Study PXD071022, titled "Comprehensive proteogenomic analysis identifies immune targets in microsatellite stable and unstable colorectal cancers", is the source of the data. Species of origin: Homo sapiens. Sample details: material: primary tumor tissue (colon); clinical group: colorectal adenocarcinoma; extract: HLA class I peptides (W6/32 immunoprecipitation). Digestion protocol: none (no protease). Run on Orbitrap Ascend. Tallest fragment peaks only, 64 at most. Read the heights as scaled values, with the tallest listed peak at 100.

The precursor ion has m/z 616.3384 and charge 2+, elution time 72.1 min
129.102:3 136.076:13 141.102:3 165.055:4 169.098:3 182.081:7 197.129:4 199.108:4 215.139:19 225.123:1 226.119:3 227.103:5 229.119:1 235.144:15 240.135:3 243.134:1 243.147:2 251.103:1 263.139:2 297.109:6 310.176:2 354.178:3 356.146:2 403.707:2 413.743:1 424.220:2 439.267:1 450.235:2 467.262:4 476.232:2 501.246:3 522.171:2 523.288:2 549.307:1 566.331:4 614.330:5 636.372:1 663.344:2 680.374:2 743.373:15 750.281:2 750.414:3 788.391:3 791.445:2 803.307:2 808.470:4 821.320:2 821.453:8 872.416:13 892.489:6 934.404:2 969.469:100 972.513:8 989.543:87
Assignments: y1 at 182.081, y2 at 310.176, y3 at 424.220, y4 at 523.288, y5 at 636.372, y6 at 750.414, y7 at 821.453, y8 at 892.489, y9 at 989.543, b2 at 243.134, y9-NH3 at 972.513, b2-H2O at 225.123, a2 at 215.139, internal PA-CO at 141.102, internal PA at 169.098, internal PAA at 240.135, internal NK at 243.147, internal PAAN at 354.178, internal PAANL at 467.262, internal PAANLV at 566.331, imm(Y) at 136.076
Top hit: EIPAANLVNKY
Reliability: confident
Could also be: none close
Mods: none | Formula: C56H90N14O17 | Calculated monoisotopic mass: 1230.6608 Da | Error: +1.1 ppm | Share of listed intensity explained: 46% | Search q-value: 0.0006 | Protein: Tyrosine-protein phosphatase non-receptor type 3 (PTPN3, P26045)
Probably mixed in: YVPEEIYRY/2 at m/z 616.30, with b2 at 263.139, y3 at 501.246, y4 at 614.330, y5 at 743.373, y6 at 872.416, y7 at 969.469